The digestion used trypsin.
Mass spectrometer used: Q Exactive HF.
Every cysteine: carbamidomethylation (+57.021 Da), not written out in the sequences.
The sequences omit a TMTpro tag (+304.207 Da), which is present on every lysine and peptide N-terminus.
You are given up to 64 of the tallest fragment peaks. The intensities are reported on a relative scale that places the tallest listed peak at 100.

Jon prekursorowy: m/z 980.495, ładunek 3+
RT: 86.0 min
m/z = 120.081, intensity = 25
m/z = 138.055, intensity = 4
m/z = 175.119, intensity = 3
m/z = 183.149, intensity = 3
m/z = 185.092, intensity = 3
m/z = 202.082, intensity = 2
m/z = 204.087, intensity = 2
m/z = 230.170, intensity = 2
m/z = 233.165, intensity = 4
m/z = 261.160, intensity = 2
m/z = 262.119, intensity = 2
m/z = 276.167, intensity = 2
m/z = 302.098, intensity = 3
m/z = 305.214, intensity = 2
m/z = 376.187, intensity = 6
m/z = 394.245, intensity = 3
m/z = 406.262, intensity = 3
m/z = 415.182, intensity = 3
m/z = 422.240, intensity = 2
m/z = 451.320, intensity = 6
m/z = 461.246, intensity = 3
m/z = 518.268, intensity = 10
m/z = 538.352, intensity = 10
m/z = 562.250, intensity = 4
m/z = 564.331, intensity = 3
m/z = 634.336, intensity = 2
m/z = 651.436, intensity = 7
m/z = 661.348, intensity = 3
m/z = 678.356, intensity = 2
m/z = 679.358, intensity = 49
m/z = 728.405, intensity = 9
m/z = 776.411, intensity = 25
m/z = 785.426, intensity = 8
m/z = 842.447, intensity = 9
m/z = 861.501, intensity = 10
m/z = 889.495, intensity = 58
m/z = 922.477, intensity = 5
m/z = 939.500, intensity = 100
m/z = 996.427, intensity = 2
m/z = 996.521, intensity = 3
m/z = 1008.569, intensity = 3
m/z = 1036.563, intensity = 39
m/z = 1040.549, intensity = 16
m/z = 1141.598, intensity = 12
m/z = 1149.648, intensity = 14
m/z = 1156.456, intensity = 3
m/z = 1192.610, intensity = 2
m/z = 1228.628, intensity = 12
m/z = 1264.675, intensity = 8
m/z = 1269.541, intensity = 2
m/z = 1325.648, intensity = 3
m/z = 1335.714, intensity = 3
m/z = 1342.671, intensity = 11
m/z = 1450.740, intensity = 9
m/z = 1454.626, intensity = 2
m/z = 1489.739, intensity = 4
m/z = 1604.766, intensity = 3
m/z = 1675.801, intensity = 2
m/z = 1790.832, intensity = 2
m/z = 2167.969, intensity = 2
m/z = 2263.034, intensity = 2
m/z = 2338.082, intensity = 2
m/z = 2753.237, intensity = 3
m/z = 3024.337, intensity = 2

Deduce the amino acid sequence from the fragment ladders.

The uncharged mass of the precursor at m/z 980.495 (3+) is 2938.463 Da.

The y ladder begins at 19.018 (water plus a proton) and is read from the C-terminus:
y1 175.119: +156.101 = R
y2 276.167: +101.048 = T
y4 461.246: +185.079 = possibly A + N, or G + Q (order not shown)
y5 518.268: +57.022 = G
y7 728.405: +210.137 = possibly L/I + P (order not shown)
y8 785.426: +57.021 = G
y9 842.447: +57.021 = G
y10 939.500: +97.053 = P
y11 1040.549: +101.049 = T
y12 1141.598: +101.049 = T
y13 1228.628: +87.030 = S
y14 1342.671: +114.043 = N
y15 1489.739: +147.068 = F
y16 1604.766: +115.027 = D
y17 1675.801: +71.035 = A
y18 1790.832: +115.031 = D
Going from the last y ion to the whole peptide (MH+): 1148.64 = a stretch that the mass alone does not identify

b fragments, read from the N-terminus, starting with one proton (1.007):
b1 406.262: +405.255 = T with the terminal +304.21
b3 564.331: +158.069 = possibly A + S, or G + T (order not shown)
b4 679.358: +115.027 = D
b5 776.411: +97.053 = P
b6 889.495: +113.084 = L/I
b7 1036.563: +147.068 = F
b8 1149.648: +113.085 = L/I
b9 1264.675: +115.027 = D
b10 1335.714: +71.039 = A
b11 1450.740: +115.026 = D

That gives T<158.069>DPLFLDADFNSTTPGG<210.137>G<185.079>TR; these steps do not settle the rest. L is written for L/I.

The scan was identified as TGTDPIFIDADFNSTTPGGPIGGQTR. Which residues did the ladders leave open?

GT accounts for the 158.069 gap (calc. 158.069).
PI accounts for the 210.137 gap (calc. 210.137).
GQ accounts for the 185.079 gap (calc. 185.080).
Peptide mass: 2938.463 Da (calculated).

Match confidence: 0.99
Labelled peaks:
mz,ion
939.500,y10
889.495,b6
679.358,b4
1036.563,b7
120.081,imm F
776.411,b5
1040.549,y11
1149.648,b8
1228.628,y13
1141.598,y12
1342.671,y14
861.501,a6
518.268,y5
842.447,y9
728.405,y7
1450.740,b11
1264.675,b9
785.426,y8
376.187,FID internal
922.477,y10-NH3
1489.739,y15
233.165,IF-CO internal
1604.766,y16
175.119,y1
302.098,DAD internal
1008.569,a7
461.246,y4
564.331,b3
1335.714,b10
1325.648,y14-NH3
415.182,IDAD internal
661.348,b4-H2O
406.262,b1
261.160,IF internal
1790.832,y18
262.119,FN internal
202.082,NS internal
276.167,y2
422.240,PGGPI internal
1675.801,y17
305.214,whole tag